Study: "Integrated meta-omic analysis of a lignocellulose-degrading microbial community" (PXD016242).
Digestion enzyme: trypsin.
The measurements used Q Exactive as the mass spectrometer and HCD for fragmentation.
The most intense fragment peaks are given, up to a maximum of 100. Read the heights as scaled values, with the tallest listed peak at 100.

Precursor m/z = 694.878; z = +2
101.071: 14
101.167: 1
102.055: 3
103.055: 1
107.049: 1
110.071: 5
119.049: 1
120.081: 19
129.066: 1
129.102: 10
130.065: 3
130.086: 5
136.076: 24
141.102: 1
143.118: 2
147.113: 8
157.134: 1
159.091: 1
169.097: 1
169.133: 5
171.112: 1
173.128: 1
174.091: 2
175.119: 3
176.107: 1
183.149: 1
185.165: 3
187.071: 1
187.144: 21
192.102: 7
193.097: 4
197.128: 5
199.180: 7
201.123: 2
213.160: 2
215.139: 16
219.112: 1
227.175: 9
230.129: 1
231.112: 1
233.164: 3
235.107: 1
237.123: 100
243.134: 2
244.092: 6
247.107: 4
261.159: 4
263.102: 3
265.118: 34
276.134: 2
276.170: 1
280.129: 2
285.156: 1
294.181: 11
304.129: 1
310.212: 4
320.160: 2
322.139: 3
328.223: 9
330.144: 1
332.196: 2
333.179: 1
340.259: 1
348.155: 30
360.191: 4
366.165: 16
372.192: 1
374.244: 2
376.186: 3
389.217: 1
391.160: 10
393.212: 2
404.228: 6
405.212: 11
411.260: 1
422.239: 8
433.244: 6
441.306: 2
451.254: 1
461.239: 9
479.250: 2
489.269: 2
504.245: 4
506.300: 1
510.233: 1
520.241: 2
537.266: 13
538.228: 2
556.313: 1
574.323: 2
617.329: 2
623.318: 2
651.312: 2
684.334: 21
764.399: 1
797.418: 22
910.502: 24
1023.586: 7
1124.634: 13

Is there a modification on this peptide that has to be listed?
No, there is none to report.

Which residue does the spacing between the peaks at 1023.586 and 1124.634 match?
The difference is 101.048, which corresponds to threonine (T), residue mass 101.048.

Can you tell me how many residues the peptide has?
Peptide length = 11 residues.

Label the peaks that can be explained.
  147.113 y1
  294.181 y2
  422.239 y3
  537.266 y4
  684.334 y5
  797.418 y6
  910.502 y7
  1023.586 y8
  1124.634 y9
  265.118 b2
  366.165 b3
  479.250 b4
  129.102 y1-H2O
  130.086 y1-NH3
  276.170 y2-H2O
  404.228 y3-H2O
  405.212 y3-NH3
  520.241 y4-NH3
  247.107 b2-H2O
  348.155 b3-H2O
  461.239 b4-H2O
  574.323 b5-H2O
  237.123 a2
  451.254 a4
  187.144 int(TI-CO)
  197.128 int(TI-H2O)
  199.180 int(IL-CO)
  215.139 int(TI)
  227.175 int(IL)
  233.164 int(LF-CO)
  235.107 int(FD-CO)
  244.092 int(DQ)
  261.159 int(LF)
  263.102 int(FD)
  276.134 int(QF)
  310.212 int(TIL-H2O)
  328.223 int(TIL)
  340.259 int(ILL)
  374.244 int(LLF)
  376.186 int(LFD)
  391.160 int(FDQ)
  441.306 int(TILL)
  489.269 int(LLFD)
  504.245 int(LFDQ)
  538.228 int(FDQF)
  101.071 imm. Q
  120.081 imm. F
  136.076 imm. Y

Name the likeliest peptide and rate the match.
TYTILLFDQFK [confident, 99%]

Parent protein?
Uncharacterized protein (Cthe_1212, A3DER5, Acetivibrio thermocellus), residues 236 to 246.

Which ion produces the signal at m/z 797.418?
At m/z 797.418 the ion is y6, which denotes the last 6 residues (LFDQFK), charge 1+.

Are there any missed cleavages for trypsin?
None.